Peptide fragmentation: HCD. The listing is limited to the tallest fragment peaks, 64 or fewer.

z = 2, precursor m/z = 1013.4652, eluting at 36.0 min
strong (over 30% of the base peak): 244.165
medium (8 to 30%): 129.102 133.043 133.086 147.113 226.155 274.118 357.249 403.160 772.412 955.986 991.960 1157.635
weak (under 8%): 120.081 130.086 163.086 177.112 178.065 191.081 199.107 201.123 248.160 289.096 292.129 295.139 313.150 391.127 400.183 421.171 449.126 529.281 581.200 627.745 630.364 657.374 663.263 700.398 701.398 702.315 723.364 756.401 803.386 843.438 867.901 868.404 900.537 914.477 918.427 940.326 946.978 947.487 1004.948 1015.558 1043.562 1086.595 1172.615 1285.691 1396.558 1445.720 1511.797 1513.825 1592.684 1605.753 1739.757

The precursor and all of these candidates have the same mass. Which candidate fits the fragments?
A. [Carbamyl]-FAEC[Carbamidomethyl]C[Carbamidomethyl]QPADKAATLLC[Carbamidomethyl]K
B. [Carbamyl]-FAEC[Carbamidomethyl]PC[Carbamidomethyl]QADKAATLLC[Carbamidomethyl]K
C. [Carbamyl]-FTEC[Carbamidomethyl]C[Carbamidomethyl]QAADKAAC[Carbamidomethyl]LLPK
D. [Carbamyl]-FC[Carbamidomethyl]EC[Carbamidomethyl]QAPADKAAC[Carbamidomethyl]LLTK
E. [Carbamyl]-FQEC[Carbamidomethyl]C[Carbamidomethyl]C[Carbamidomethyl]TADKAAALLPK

The answer is [Carbamyl]-FTEC[Carbamidomethyl]C[Carbamidomethyl]QAADKAAC[Carbamidomethyl]LLPK, option C.

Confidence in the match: confident, 99%
Fragment assignments: 120.081: immonium F, 129.102: y1-H2O, 130.086: y1-NH3, 133.043: immonium C(cam), 147.113: y1, 163.086: a1, 191.081: b1, 226.155: y2-H2O, 244.165: y2, 274.118: b2-H2O, 289.096: internal C[Carbamidomethyl]Q, 292.129: b2, 357.249: y3, 391.127: internal TEC[Carbamidomethyl], 403.160: b3-H2O, 421.171: b3, 449.126: internal C[Carbamidomethyl]C[Carbamidomethyl]Q, 581.200: b4, 627.745: b10(2+), 630.364: y5, 663.263: b11(2+), 701.398: y6, 723.364: y13(2+), 803.386: y14(2+), 867.901: y15(2+), 868.404: y15(2+) iso1, 900.537: y8, 918.427: y16(2+), 940.326: b7, 1004.948: prec-NH3(2+), 1015.558: y9, 1086.595: y10, 1157.635: y11, 1285.691: y12, 1396.558: b12, 1445.720: y13, 1605.753: y14